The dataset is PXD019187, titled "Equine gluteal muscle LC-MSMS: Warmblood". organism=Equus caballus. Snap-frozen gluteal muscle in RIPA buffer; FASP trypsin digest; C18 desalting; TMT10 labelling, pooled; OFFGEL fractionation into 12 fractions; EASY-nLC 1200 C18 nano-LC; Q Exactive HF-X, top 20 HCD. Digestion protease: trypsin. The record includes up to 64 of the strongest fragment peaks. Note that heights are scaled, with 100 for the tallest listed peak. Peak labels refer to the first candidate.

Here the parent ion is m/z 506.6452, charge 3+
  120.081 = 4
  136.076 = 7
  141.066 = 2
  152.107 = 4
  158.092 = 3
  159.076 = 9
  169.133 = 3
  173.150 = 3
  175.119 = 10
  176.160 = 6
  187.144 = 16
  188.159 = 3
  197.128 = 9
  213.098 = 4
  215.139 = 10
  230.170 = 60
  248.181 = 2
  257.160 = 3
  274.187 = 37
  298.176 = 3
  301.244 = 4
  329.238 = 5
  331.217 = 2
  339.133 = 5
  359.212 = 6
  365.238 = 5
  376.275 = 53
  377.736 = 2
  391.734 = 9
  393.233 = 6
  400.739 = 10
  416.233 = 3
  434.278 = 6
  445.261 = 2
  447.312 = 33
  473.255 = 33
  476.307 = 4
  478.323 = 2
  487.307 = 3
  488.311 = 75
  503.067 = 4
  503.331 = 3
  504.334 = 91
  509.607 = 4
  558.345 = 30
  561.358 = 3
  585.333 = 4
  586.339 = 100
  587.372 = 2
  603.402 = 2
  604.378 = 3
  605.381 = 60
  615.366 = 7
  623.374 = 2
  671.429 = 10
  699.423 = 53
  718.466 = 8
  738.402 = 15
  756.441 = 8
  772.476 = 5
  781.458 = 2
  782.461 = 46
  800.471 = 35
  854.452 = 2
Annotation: {"376.275": "y(1)", "447.312": "y(2)", "504.334": "y(3)", "605.381": "y(4)", "718.466": "y(5)", "359.212": "b(1)", "416.233": "b(2)", "473.255": "b(3)", "586.339": "b(4)", "699.423": "b(5)", "800.471": "b(6)", "487.307": "y(3)-NH3", "587.372": "y(4)-H2O", "782.461": "b(6)-H2O", "331.217": "a(1)", "445.261": "a(3)", "558.345": "a(4)", "671.429": "a(5)", "772.476": "a(6)", "141.066": "int. TG-H2O", "159.076": "int. TG", "187.144": "int. LT-CO", "197.128": "int. LT-H2O", "215.139": "int. LT", "230.170": "whole tag"}
Matches:
1. (+229.16)-EGGLLTLTGAK(+229.16), 99%
Modifications: a TMT 6/10/11-plex tag on the N-terminus and a TMT 6/10/11-plex tag on K11
Theoretical neutral mass: 1516.9230 Da
Cleavages seen: 10 of 10
Source protein: Dihydropteridine reductase (QDPR, A0A9L0RPX9)
Stretches of unproven order: none